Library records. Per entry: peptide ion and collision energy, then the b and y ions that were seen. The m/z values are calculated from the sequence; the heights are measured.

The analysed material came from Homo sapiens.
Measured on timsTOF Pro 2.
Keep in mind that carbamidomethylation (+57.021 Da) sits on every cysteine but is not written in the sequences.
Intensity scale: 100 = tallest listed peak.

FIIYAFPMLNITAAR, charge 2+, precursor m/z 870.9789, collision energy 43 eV
986.545;100 (y9+)
1133.614;50 (y10+)
374.244;30 (b3+)
608.344;30 (b5+)
889.492;29 (y8+)
1204.651;25 (y11+)
531.325;22 (y5+)
755.413;20 (b6+)
261.160;15 (b2+)
246.156;15 (y2+)
537.307;14 (b4+)
1367.714;12 (y12+)
418.241;12 (y4+)
645.368;10 (y6+)
317.193;9 (y3+)
758.452;9 (y7+)
983.506;9 (b8+)
852.465;9 (b7+)
1323.717;7 (b11+)
1480.798;1 (y13+)

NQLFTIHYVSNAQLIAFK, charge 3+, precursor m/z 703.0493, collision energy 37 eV
243.109;100 (b2+)
802.943;79 (y14++)
591.386;58 (y5+)
356.193;55 (b3+)
719.445;55 (y6+)
694.852;51 (b12++)
933.020;51 (y16++)
1017.515;49 (b8+)
907.483;48 (b16++)
695.878;47 (y12++)
752.420;47 (y13++)
717.393;45 (b6+)
876.478;45 (y15++)
1090.625;45 (y10+)
1390.748;41 (y12+)
904.525;38 (y8+)
478.302;37 (y4+)
604.309;36 (b5+)
991.557;36 (y9+)
790.482;35 (y7+)
294.181;32 (y2+)
1388.696;29 (b12+)
602.311;27 (b10++)

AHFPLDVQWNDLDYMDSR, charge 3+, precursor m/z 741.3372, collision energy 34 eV
780.404;100 (b7+)
786.309;94 (y6+)
908.462;92 (b8+)
671.282;92 (y5+)
341.171;63 (b6++)
356.172;58 (b3+)
657.775;55 (y10++)
721.804;55 (y11++)
681.336;51 (b6+)
454.735;49 (b8++)
390.706;44 (b7++)
1014.420;44 (y8+)
547.775;41 (b9++)
1128.463;41 (y9+)
718.852;41 (b12++)
776.365;38 (b13++)
450.200;37 (y7++)
508.218;36 (y4+)
662.309;33 (b11++)
604.796;32 (b10++)
453.224;31 (b4+)
566.309;31 (b5+)
857.897;31 (b14++)
209.103;31 (b2+)
828.852;30 (y13++)
899.393;30 (y7+)
564.735;29 (y9++)
1314.542;26 (y10+)
262.151;25 (y2+)
1094.542;22 (b9+)
933.920;21 (y15++)
1024.446;21 (b17++)
377.178;18 (y3+)
1007.454;18 (y16++)
1323.612;16 (b11+)
1208.585;12 (b10+)

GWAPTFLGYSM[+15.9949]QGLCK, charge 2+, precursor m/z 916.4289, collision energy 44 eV
1059.460;100 (y9+)
660.314;75 (b6+)
244.108;64 (b2+)
477.249;40 (y4+)
605.308;40 (y5+)
1588.750;39 (y14+)
839.375;37 (y7+)
773.398;32 (b7+)
1002.438;30 (y8+)
1319.612;30 (y11+)
1172.544;27 (y10+)
307.143;27 (y2+)
412.198;26 (b4+)
830.420;26 (b8+)
1517.713;24 (y13+)
513.246;17 (b5+)
1412.630;16 (b13+)
752.343;15 (y6+)

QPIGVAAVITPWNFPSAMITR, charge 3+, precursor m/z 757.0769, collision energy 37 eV
637.367;100 (b7+)
775.413;92 (y7+)
461.744;88 (y8++)
710.856;83 (y12++)
566.330;79 (b6+)
1222.604;69 (y10+)
388.210;46 (y7++)
660.332;45 (y11++)
922.482;41 (y8+)
736.435;37 (b8+)
1036.524;36 (y9+)
950.567;32 (b10+)
849.519;31 (b9+)

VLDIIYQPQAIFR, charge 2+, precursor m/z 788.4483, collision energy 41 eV
441.271;100 (b4+)
859.478;92 (y7+)
731.420;84 (y6+)
554.355;69 (b5+)
1022.542;56 (y8+)
1135.626;49 (y9+)
942.529;38 (b8+)
328.187;38 (b3+)
435.271;38 (y3+)
717.418;37 (b6+)
506.309;18 (y4+)
845.477;7 (b7+)
1248.710;7 (y10+)

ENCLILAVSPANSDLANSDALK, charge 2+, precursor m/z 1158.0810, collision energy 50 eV
1000.513;100 (b9+)
630.292;82 (b5+)
533.293;80 (y5+)
404.123;79 (b3+)
1168.603;68 (b11+)
1033.516;65 (y10+)
913.481;63 (b8+)
1402.681;59 (y14+)
743.376;57 (b6+)
517.208;56 (b4+)
1315.649;56 (y13+)
1572.786;50 (y16+)
1218.596;34 (y12+)
814.413;23 (b7+)
647.336;17 (y6+)
831.457;9 (y8+)

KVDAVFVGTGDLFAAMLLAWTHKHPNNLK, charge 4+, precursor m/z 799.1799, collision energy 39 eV
923.001;100 (y16++)
660.372;80 (b6+)
513.303;77 (b5+)
887.483;45 (y15++)
459.258;45 (b9++)
996.535;45 (y17++)
722.394;44 (y6+)
746.396;43 (b15++)
759.440;41 (b7+)
675.359;40 (b13++)
545.282;40 (b11++)
710.877;40 (b14++)
673.360;40 (y11++)
1053.558;38 (b20++)
786.444;37 (y13++)
729.902;37 (y12++)
1110.591;37 (y19++)
544.802;33 (y9++)
637.841;33 (y10++)
343.198;32 (b3+)
601.824;31 (b12++)
851.964;30 (y14++)
1218.136;30 (y22++)
1089.557;30 (b11+)
585.336;29 (y5+)
868.458;28 (b17++)
1053.078;28 (y18++)
917.509;24 (b9+)
1189.625;23 (y21++)
414.235;20 (b4+)
1088.596;20 (y9+)
1274.675;18 (y10+)
850.489;15 (y7+)
1202.642;15 (b12+)
1349.710;12 (b13+)
488.283;11 (y4+)
1353.715;7 (b25++)

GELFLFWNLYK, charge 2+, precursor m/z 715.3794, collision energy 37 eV
870.451;100 (y6+)
447.224;66 (b4+)
723.382;63 (y5+)
300.155;56 (b3+)
1130.603;46 (y8+)
537.303;43 (y4+)
560.308;43 (b5+)
983.535;40 (y7+)
423.260;37 (y3+)
1120.583;30 (b9+)
893.456;25 (b7+)
707.376;12 (b6+)
1243.687;11 (y9+)

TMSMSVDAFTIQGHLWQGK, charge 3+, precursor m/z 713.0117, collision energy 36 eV
843.934;100 (y15++)
825.437;80 (y7+)
631.356;70 (y5+)
320.127;69 (b3+)
750.883;66 (y13++)
657.851;65 (y11++)
953.495;63 (y8+)
1066.579;58 (y9+)
952.970;48 (y17++)
1167.627;48 (y10+)